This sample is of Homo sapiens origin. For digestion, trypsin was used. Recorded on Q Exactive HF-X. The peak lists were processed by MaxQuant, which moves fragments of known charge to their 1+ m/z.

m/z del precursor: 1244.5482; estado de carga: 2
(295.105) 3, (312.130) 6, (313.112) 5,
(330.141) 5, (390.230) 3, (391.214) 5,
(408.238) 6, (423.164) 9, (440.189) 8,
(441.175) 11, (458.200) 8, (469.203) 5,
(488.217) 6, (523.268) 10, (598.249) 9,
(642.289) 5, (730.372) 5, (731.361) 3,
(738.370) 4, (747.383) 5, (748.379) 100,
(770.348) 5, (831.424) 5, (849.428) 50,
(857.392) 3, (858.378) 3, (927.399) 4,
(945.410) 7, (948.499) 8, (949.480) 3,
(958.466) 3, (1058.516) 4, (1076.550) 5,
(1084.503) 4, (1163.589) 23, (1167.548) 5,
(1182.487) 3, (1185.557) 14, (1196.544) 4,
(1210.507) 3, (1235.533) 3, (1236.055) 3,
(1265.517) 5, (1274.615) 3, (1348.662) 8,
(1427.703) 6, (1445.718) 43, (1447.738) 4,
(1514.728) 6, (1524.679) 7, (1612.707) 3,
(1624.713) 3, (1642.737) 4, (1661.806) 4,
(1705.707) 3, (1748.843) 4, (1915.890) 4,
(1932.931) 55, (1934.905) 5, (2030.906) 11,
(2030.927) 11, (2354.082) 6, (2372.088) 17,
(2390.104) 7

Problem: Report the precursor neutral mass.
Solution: Neutral mass = 2 × (m/z − 1.00728) = 2487.082 Da.

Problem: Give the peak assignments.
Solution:
ion	m/z
y3+ +QEK(+4.03)	408.238
y4+ +D	523.268
y6+ +PQ	748.379
y7+ +T	849.428
y8+ +V	948.499
y9+ +Q	1076.550
y10+ +S	1163.589
y12+ +GQ	1348.662
y13+ +P	1445.718
y14+ +S(+79.97)	1612.707
y18+	2030.906
b4+	330.141
b5+ +Q	458.200
b7+ +PS	642.289
y3-H2O+	390.230
y3-NH3+	391.214
y6-H2O+	730.372
y6-NH3+	731.361
y7-H2O+	831.424
y11-NH3+	1274.615
y13-H2O+	1427.703
y14-H3PO4+	1514.728
y15-H3PO4+	1661.806
y16-H3PO4+	1748.843
y18-H3PO4+	1932.931
b4-H2O+	312.130
b4-NH3+	313.112
b5-H2O+	440.189
b5-NH3+	441.175
b9-H2O+	858.378
b10-H3PO4+	945.410
b17-H3PO4+	1642.737
precursor-H2O++	1235.533
precursor-NH3++	1236.055
int PQDQ	469.203
int PQDQE	598.249

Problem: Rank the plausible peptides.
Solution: QGGSQPSSFS(+79.97)PGQSQVTPQDQEK(+4.03) - near certain

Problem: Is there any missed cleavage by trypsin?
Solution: No missed sites.

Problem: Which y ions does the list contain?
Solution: y3, y4, y6, y7, y8, y9, y10, y12, y13, y14 and y18.